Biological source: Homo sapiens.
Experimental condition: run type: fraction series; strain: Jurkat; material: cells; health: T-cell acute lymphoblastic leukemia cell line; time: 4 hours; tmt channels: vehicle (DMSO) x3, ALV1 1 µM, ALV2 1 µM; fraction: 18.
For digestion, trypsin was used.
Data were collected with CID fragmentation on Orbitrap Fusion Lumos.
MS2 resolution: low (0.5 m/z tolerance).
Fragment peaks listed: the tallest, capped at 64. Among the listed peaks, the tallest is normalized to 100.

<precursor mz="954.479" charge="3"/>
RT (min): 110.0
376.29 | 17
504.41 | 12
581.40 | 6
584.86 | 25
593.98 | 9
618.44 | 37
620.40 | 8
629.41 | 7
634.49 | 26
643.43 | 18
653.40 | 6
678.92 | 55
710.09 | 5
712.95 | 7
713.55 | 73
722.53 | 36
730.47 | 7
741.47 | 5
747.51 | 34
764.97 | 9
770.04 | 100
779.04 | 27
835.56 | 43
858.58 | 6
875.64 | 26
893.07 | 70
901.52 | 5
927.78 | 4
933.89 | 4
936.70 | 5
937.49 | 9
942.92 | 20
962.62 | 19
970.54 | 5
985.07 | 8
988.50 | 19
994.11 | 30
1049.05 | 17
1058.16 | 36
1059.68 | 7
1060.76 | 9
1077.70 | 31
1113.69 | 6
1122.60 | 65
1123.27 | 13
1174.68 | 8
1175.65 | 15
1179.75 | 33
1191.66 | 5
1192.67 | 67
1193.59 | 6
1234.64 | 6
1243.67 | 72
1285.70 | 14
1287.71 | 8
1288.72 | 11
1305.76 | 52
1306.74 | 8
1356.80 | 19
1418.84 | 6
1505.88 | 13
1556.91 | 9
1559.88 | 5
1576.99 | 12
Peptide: (tmt)-THLC(cam)C(cam)SPTVASLLDDSQENQK(tmt) (very strong)
Modifications: a TMT 6/10/11-plex tag on the N-terminus, carbamidomethylation on C4, carbamidomethylation on C5 and a TMT 6/10/11-plex tag on K21 | Formula: C113[13C]8H199N31[15N]2O42S2 | Intensity explained: 84% | Bond coverage: 17 of 20 | Source protein: Rotatin (RTTN, Q86VV8) | Residues: 1816-1836 | Species: Homo sapiens
Ions assigned: 376.29: y(1), 504.41: y(2), 581.40: b(3), 593.98: b(8) 2+, 618.44: y(3), 643.43: b(9) 2+, 653.40: y(9) 2+, 678.92: b(10) 2+, 710.09: y(10) 2+, 722.53: b(11) 2+, 730.47: y(4)-NH3, 741.47: b(4), 747.51: y(4), 770.04: b(12)-H2O 2+, 779.04: b(12) 2+, 835.56: b(13) 2+, 858.58: y(5)-NH3, 875.64: y(5), 893.07: b(14) 2+, 901.52: b(5), 937.49: y(15) 2+, 962.62: y(6), 970.54: b(6)-H2O, 985.07: b(16)-H2O 2+, 988.50: b(6), 994.11: b(16) 2+, 1049.05: b(17)-H2O 2+, 1058.16: b(17) 2+, 1059.68: y(7)-H2O, 1077.70: y(7), 1113.69: b(18)-H2O 2+, 1122.60: b(18) 2+, 1174.68: y(8)-H2O, 1175.65: y(8)-NH3, 1179.75: b(19) 2+, 1192.67: y(8), 1193.59: y(8) isotope, 1234.64: b(20)-H2O 2+, 1243.67: b(20) 2+, 1285.70: b(9), 1287.71: y(9)-H2O, 1288.72: y(9)-NH3, 1305.76: y(9), 1306.74: y(9) isotope, 1356.80: b(10), 1418.84: y(10), 1505.88: y(11), 1556.91: b(12), 1559.88: y(12)-NH3, 1576.99: y(12)